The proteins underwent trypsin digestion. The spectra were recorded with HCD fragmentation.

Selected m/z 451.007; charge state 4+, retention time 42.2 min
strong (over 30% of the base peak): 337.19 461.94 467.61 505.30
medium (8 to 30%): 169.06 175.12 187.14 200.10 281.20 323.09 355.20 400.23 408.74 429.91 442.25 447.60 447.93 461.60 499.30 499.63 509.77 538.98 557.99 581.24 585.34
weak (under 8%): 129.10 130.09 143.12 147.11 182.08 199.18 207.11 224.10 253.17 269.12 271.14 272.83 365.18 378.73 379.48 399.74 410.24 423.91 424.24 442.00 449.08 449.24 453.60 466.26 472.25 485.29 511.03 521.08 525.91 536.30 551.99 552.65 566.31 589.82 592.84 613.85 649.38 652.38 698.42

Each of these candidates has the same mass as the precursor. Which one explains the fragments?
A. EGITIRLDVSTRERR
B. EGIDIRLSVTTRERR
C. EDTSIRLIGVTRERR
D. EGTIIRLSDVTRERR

EGTIIRLSDVTRERR, labeled D.

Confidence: 99%
Fragment annotation: 169.06 (b2-H2O); 175.12 (y1); 272.83 (y6+++); 399.74 (y6-H2O++); 400.23 (y6-NH3++); 408.74 (y6++); 429.91 (y10+++); 442.25 (y3-H2O); 466.26 (y7++); 467.61 (y11+++); 472.25 (int RLSD); 505.30 (y12+++); 509.77 (y8++); 538.98 (y13+++); 557.99 (y14+++); 566.31 (y9++); 652.38 (b6-H2O)